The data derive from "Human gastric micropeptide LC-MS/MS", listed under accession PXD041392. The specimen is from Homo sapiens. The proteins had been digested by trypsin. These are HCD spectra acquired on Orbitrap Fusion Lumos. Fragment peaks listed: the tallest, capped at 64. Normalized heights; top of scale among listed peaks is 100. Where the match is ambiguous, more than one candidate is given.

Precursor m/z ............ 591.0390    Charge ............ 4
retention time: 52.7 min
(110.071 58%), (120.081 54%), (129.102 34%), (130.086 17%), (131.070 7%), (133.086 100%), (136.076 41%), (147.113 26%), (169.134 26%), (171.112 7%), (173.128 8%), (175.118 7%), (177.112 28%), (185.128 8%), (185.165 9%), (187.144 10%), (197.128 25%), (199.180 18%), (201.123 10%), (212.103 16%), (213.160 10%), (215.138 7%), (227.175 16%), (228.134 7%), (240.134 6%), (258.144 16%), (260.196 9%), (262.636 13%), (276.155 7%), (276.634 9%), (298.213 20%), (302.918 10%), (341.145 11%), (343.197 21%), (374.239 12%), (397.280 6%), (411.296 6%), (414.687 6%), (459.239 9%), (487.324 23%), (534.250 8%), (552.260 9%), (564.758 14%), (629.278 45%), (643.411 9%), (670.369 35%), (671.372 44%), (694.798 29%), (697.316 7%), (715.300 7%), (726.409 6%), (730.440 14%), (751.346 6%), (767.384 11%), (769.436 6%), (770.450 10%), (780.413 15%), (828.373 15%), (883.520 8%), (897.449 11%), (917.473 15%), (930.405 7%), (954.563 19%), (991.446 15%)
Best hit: [Delta:H(2)C(2)]-VAMSHFEPNEYIHYDLLEK
Match confidence: 35%
Could also be: another sequence or form (65%)
Neutral mass: 2360.127 Da
Matched peaks: 110.071 -> imm(H), 120.081 -> imm(F), 136.076 -> imm(Y), 129.102 -> y1-H2O, 169.134 -> a2, 147.113 -> y1, 197.128 -> b2, 130.086 -> y1-NH3, 258.144 -> y2-H2O, 780.413 -> y6, 828.373 -> b7, 917.473 -> y7, 341.145 -> int EPN, 767.384 -> y12^2, 552.260 -> b5, 459.239 -> y7^2, 276.634 -> b5^2, 534.250 -> b5-H2O, 930.405 -> b15^2, 276.155 -> y2, 414.687 -> b7^2